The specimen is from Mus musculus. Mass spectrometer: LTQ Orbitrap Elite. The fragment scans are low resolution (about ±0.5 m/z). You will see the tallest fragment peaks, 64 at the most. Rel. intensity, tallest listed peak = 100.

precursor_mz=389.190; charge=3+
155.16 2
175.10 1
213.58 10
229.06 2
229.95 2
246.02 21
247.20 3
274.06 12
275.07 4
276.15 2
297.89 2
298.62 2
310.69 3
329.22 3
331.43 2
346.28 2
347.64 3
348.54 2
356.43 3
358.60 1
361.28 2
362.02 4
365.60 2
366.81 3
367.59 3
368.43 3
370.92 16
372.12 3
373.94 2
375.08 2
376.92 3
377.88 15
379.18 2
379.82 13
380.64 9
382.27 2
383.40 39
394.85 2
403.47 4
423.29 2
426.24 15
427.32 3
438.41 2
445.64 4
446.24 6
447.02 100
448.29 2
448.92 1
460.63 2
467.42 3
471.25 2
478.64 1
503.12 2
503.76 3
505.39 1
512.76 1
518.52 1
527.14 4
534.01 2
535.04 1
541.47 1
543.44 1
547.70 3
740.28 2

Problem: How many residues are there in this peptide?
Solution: Peptide length = 11 residues.

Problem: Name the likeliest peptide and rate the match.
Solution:
- C[Carbamidomethyl]ISANGHPPGR	99%

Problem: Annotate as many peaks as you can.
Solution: y4^2+ at 213.58, a2 at 246.02, b2 at 274.06, y6^2+ at 310.69, y3 at 329.22, b7^2+ at 370.92, prec-H2O^3+ at 383.40, y4 at 426.24, y4 13C at 427.32, y9^2+ at 447.02, b7 at 740.28

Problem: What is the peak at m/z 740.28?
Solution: m/z 740.28 is b7: the first 7 residues (CISANGH), charge 1+.